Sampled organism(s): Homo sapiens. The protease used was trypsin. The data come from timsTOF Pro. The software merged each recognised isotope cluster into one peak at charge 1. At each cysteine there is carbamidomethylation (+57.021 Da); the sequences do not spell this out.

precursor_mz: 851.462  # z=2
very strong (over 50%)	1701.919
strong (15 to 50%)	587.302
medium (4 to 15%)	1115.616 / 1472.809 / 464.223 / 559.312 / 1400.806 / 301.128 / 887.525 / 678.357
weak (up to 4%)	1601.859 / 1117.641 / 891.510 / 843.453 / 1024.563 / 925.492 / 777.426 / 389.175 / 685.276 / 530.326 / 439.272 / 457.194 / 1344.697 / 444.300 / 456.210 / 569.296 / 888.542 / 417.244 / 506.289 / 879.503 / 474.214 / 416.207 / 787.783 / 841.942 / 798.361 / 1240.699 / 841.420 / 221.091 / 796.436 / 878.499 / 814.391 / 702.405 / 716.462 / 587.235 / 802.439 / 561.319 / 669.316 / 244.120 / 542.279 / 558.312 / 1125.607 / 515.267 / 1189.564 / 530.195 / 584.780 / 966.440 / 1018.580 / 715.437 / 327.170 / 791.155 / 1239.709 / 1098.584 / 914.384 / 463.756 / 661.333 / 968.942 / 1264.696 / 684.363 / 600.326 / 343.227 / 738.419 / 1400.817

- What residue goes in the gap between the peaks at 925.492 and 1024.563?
  Here the gap is 99.071, a match for valine (V) with its residue mass of 99.068.

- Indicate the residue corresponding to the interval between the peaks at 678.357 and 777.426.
  The two peaks differ by 99.069; this matches valine (V), residue mass 99.068.

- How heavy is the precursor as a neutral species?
  1700.909 Da, i.e. (m/z − 1.00728) × 2.

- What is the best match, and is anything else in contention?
  KTDELPQLVTLPHPN (0.99)

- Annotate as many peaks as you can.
  prec at 1701.919, b5 at 587.302, y10 at 1115.616, b13 at 1472.809, y4 at 464.223, y6 at 678.357, b9 at 1024.563, b8 at 925.492, y7 at 777.426, b4-NH3 at 457.194, b4-H2O at 456.210, b5-H2O at 569.296, b4 at 474.214, y10++ at 558.312, b10 at 1125.607, y9 at 1018.580, b3-H2O at 327.170, y10-NH3 at 1098.584, y6-NH3 at 661.333, b6 at 684.363